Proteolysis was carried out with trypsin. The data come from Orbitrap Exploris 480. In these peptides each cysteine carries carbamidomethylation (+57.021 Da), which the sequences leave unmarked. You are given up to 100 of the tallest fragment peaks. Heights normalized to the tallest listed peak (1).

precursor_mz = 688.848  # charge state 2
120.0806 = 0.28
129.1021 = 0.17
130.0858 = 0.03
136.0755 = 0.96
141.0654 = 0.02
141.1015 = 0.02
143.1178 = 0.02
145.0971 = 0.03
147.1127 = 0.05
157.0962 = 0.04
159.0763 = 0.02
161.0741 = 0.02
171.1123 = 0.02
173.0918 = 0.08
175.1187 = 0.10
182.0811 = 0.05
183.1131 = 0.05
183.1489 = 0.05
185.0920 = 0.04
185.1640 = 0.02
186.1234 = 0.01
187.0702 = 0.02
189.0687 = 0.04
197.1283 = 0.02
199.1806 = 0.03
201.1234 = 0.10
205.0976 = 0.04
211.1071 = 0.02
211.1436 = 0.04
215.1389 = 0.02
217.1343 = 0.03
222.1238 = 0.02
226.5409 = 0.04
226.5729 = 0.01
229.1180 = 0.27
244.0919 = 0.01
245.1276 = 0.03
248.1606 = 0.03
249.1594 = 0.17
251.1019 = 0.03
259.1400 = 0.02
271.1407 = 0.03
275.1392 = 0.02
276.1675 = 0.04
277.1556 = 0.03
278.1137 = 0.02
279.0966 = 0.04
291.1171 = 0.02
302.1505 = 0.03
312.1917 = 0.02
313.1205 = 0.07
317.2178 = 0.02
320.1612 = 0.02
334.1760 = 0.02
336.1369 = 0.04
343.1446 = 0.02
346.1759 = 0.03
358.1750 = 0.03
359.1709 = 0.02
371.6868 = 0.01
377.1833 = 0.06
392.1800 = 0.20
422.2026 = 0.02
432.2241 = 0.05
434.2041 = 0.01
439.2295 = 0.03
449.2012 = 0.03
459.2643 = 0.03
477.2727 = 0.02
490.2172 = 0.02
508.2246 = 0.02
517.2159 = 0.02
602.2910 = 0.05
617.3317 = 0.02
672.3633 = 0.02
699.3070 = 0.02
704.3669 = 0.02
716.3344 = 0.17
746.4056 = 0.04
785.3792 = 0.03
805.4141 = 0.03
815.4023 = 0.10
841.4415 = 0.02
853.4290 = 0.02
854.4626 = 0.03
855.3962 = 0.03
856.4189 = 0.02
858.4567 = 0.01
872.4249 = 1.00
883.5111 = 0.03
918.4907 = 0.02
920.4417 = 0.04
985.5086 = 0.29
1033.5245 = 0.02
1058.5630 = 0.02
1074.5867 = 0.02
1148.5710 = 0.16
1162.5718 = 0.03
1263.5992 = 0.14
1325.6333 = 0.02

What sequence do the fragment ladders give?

From precursor m/z 688.848 and charge 2+, the neutral mass comes to 1375.681 Da.

y ions: C-terminus first, starting mass water plus a proton (19.018):
y1 175.1187: +156.1009 = R
y2 276.1675: +101.0488 = T
y3 439.2295: +163.0620 = Y
y4 602.2910: +163.0615 = Y
y5 716.3344: +114.0434 = N
y6 815.4023: +99.0679 = V
y7 872.4249: +57.0226 = G
y8 985.5086: +113.0837 = L/I
y9 1148.5710: +163.0624 = Y
y10 1263.5992: +115.0282 = D
Last y -> MH+ (whole peptide): 113.09 = L/I

Take a proton (1.007) as the start and read the b series from the N-terminus:
b2 229.1180: +228.1107 = tentatively D + L/I, or E + V, or M + P, order unknown
b3 392.1800: +163.0620 = Y

Match: IDYIGVNYYTR, calculated mass 1375.677 Da. Telling L from I takes more than these masses.

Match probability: 99%
Assigned peaks:
ion	m/z
y1	175.12
y2	276.17
y3	439.23
y4	602.29
y5	716.33
y6	815.40
y7	872.42
y8	985.51
y9	1148.57
y10	1263.60
b2	229.12
b3	392.18
y2-NH3	259.14
y3-NH3	422.20
y5-NH3	699.31
y7-NH3	855.40
b2-H2O	211.11
b8-H2O	920.44
a2	201.12
internal-GV-CO	129.10
internal-IG-CO	143.12
internal-GV	157.10
internal-IG	171.11
internal-YI-CO	249.16
internal-DY-CO	251.10
internal-GVN	271.14
internal-YI	277.16
internal-NY	278.11
internal-DY	279.10
internal-YIG	334.18
internal-VNY	377.18
internal-GVNY	434.20
internal-DYIG	449.20
imm(Y)	136.08